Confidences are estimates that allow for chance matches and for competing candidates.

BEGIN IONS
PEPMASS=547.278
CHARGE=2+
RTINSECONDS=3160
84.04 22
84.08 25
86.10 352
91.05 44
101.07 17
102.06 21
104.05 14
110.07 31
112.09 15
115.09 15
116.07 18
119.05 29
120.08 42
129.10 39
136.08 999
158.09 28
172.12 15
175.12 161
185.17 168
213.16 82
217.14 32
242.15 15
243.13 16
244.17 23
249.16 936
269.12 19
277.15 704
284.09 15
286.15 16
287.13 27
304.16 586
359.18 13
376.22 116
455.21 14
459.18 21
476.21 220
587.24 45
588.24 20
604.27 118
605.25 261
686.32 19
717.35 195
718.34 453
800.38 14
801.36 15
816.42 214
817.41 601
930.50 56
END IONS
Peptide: YLVIQ(deam)GDER
Certainty: 99%
PTMs: deamidation on Q5
Elemental formula: C48H76N12O17
Share of listed intensity explained: 86%
Bond coverage: 7 of 8
Source protein: Epidermal growth factor receptor (EGFR, P00533)
Location: 978-986
Species: Homo sapiens
Residues whose order the peaks leave open: G6-D7
Fragment matches: 136.08 (immonium Y) | 249.16 (a(2)) | 277.15 (b(2)) | 817.41 (y(7)) | 304.16 (y(2)) | 718.34 (y(6)) | 86.10 (immonium L/I) | 605.25 (y(5)) | 476.21 (y(4)) | 185.17 (internal LV-28) | 175.12 (y(1)) | 376.22 (b(3)) | 213.16 (internal LV) | 930.50 (y(8)) | 587.24 (y(5)-18) | 158.09 (y(1)-17) | 287.13 (y(2)-17) | 84.04 (immonium E-18) | 102.06 (immonium E) | 459.18 (y(4)-17) | 286.15 (y(2)-18) | 243.13 (internal IQ(deam)) | 112.09 (immonium R-17) | 800.38 (y(7)-17)

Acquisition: Derived from Homo sapiens. Sample conditions: material: cells; genotype: wild type EGFR; treatment: EGF; extract: EGFR immunoprecipitate; method: AP-MS, Q Exactive. The digesting enzyme was trypsin. The fragments were produced by HCD.